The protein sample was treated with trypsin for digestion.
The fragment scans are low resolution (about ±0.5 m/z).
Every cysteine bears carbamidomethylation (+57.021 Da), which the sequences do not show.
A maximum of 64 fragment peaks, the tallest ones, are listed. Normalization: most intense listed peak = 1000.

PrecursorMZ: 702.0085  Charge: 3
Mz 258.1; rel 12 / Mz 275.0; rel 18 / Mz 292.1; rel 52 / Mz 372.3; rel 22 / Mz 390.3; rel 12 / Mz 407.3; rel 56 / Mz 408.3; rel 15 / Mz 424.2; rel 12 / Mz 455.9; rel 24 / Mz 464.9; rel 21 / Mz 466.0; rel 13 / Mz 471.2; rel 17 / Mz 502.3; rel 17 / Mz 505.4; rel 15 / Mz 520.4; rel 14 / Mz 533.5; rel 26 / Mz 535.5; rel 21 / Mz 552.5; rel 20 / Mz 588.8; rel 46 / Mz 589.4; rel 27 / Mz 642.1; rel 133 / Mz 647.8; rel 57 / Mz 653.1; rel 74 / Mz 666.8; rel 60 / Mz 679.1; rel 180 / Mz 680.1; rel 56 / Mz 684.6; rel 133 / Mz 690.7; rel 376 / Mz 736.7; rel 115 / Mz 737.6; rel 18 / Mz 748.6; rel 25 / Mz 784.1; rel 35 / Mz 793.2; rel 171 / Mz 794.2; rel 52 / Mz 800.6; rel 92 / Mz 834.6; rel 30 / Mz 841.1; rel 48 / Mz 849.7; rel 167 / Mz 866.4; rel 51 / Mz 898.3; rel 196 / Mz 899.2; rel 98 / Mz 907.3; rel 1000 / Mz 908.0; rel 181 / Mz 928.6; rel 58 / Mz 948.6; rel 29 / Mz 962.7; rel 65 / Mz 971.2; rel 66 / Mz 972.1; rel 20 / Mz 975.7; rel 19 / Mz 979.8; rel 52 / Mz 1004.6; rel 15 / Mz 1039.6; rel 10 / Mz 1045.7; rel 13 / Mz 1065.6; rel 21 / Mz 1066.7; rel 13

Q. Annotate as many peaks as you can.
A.
552.5: y4
800.6: y6
928.6: y7
464.9: y7²⁺
1065.6: y8
533.5: y8²⁺
679.1: y10²⁺
736.7: y11²⁺
793.2: y12²⁺
849.7: y13²⁺
907.3: y14²⁺
748.6: b6
1039.6: b8
588.8: b9²⁺
653.1: b10²⁺
979.8: b15²⁺
898.3: b14²⁺ or y14-H2O²⁺
1066.7: y8 13C

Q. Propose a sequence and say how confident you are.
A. YQDLLDKYHQTFQNYK
Confidence in the match: 99%
Other possibilities: -

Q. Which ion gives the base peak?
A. The annotation at m/z 907.3 is y14²⁺, which stands for the last 14 residues (DLLDKYHQTFQNYK), charge 2+.

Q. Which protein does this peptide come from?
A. DNA repair protein RecN (recN, A0A0H3KCW4), residues 155 to 170.

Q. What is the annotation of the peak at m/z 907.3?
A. m/z 907.3 is assigned as y14²⁺, that is, the last 14 residues (DLLDKYHQTFQNYK), charge 2+.